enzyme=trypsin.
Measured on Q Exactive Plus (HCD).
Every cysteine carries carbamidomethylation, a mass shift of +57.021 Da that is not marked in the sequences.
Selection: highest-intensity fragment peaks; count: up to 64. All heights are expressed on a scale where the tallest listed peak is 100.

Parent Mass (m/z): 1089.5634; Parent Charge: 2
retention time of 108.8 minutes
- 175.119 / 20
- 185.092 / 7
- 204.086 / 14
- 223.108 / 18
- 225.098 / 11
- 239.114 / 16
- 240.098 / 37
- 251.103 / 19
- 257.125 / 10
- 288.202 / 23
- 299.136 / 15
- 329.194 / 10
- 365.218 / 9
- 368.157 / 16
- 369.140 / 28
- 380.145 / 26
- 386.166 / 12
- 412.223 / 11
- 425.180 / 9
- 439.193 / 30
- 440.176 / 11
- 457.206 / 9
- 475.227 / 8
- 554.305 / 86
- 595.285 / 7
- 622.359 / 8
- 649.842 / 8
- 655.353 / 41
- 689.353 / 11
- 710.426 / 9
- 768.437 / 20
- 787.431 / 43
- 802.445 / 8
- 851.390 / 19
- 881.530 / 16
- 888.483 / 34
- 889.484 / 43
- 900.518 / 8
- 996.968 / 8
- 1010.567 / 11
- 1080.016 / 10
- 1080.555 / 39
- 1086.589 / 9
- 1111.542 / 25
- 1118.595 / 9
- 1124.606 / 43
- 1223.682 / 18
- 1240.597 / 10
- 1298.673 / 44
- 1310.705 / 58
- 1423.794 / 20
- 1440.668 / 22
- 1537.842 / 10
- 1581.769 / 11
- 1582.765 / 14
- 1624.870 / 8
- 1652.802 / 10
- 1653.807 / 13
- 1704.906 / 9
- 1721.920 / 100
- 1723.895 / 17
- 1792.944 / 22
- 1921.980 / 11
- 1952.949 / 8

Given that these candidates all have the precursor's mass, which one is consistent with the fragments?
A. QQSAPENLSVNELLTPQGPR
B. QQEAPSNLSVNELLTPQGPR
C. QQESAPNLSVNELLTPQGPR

Answer B: QQEAPSNLSVNELLTPQGPR.

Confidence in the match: confident, 99%
Explained peaks:
y16	1721.92
y5	554.31
y12	1310.71
y10	1124.61
y6	655.35
precursor-H2O++	1080.56
b2-NH3	240.10
b4-H2O	439.19
b3-NH3	369.14
y17	1792.94
y1	175.12
y13	1423.79
y7	768.44
b8-NH3	851.39
y11	1223.68
y8	881.53
b3-H2O	368.16
b2-H2O	239.11
internal-PSN	299.14
b3	386.17
b4-NH3	440.18
y9	1010.57
y18	1921.98
y3	329.19
b2	257.13
y14	1537.84
y16-NH3	1704.91
b4	457.21
y15	1624.87
internal-PS	185.09